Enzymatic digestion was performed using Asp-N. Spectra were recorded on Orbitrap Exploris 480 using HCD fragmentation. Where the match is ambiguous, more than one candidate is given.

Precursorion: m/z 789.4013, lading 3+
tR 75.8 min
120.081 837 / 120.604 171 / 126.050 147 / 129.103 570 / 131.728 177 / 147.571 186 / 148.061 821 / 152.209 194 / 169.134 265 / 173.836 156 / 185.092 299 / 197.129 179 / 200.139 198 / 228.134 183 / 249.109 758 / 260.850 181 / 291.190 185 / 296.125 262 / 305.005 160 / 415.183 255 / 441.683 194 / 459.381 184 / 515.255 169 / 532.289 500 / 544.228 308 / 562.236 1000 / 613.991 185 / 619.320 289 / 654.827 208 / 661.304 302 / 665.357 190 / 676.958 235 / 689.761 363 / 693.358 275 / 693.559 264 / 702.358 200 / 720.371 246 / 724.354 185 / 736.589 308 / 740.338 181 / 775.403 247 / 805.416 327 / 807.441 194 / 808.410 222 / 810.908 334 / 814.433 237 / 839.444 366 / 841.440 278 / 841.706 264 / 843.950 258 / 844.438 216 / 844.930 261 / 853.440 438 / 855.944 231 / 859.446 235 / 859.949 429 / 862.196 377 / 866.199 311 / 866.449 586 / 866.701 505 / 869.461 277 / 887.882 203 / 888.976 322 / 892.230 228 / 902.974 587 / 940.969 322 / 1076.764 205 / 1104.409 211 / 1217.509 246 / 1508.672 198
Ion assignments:
148.061,y1+
249.109,y2+
562.236,y5+
661.304,y6+
532.289,b4+
619.320,b5+
720.371,b6+
654.827,b11++
775.403,b13++
853.440,b15++
902.974,b16++
544.228,y5-H2O+
515.255,b4-NH3+
702.358,b6-H2O+
844.438,b15-H2O++
844.930,b15-NH3++
415.183,internal PSET
120.081,imm F
Best hit: DRFLSTM(+15.99)KQNALQGVVPSETE (fairly confident, 90%)
Chemical formula: C100H164N28O36S | Theoretical neutral mass: 2365.1584 Da | Matched intensity: 36% | Backbone bonds with an ion: 9 of 20 | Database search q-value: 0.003